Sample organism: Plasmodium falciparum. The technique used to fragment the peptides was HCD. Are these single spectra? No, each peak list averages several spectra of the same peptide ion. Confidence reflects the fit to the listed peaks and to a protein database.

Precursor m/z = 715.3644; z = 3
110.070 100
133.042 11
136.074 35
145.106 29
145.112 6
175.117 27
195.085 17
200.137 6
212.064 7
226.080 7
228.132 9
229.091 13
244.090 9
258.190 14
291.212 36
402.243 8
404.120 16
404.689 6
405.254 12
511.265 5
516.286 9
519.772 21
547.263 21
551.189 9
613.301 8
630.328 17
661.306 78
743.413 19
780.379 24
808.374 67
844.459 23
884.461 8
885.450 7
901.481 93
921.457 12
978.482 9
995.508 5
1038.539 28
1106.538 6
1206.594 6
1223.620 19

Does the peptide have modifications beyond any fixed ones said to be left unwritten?
Yes. To report: an iTRAQ 4-plex tag on the N-terminus and carbamidomethylation on C2.

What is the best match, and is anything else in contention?
[iTRAQ4plex]-IC[Carbamidomethyl]ENFIGQHGTLNNNLR, 0.99

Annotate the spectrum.
175.117 y1+
402.243 y3+
516.286 y4+
630.328 y5+
743.413 y6+
844.459 y7+
901.481 y8+
1038.539 y9+
519.772 y9++
1223.620 y11+
258.190 b1+
547.263 b3+
661.306 b4+
808.374 b5+
921.457 b6+
978.482 b7+
1106.538 b8+
613.301 y5-NH3+
884.461 y8-NH3+
511.265 y9-NH3++
1206.594 y11-NH3+
780.379 a5+
195.085 int. HG
200.137 int. LN-CO
226.080 int. EN-H2O
228.132 int. LN
229.091 int. NN
244.090 int. EN
404.120 int. C[Carbamidomethyl]EN
551.189 int. C[Carbamidomethyl]ENF
110.070 immonium H
133.042 immonium C(cam)
145.106 whole tag
885.450 y8-NH3+ isotope

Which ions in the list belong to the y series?
y1, y3, y4, y5, y6, y7, y8, y9 and y11.